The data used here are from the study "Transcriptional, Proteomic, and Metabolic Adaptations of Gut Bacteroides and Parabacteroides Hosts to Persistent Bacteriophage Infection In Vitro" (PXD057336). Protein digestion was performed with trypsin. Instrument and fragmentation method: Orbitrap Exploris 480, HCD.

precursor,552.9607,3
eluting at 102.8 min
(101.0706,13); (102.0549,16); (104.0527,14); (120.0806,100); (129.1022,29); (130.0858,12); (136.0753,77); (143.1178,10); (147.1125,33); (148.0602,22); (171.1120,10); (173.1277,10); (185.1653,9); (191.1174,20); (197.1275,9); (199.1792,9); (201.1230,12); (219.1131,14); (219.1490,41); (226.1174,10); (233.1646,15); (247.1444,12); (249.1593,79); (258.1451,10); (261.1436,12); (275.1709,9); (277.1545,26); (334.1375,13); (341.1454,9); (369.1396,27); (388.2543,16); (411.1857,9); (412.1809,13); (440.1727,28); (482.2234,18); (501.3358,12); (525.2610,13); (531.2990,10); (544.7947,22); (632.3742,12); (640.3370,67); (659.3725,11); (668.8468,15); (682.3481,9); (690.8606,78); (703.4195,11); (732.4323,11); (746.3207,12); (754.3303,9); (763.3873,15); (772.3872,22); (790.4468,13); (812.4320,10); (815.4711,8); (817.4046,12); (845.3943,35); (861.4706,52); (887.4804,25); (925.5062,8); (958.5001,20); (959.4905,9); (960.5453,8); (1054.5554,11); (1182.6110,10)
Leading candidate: LYTPQEISAMILQK and a sodium ion in place of a proton (+21.982 Da), position not fixed by the fragments 0.90
What each peak is: 101.07 (imm(Q)) | 104.05 (imm(M)) | 129.10 (y1-H2O) | 130.09 (y1-NH3) | 136.08 (imm(Y)) | 147.11 (y1) | 173.13 (int. IS-CO) | 201.12 (int. IS) | 226.12 (int. PQ) | 249.16 (a2) | 258.15 (y2-NH3) | 275.17 (y2) | 277.15 (b2) | 388.25 (y3) | 501.34 (y4) | 632.37 (y5) | 640.34 (y11++) | 682.35 (y12-NH3++) | 690.86 (y12++) | 703.42 (y6) | 754.33 (b6) | 763.39 (y13-H2O++) | 772.39 (y13++) | 790.45 (y7) | 1054.56 (y9) | 1182.61 (y10)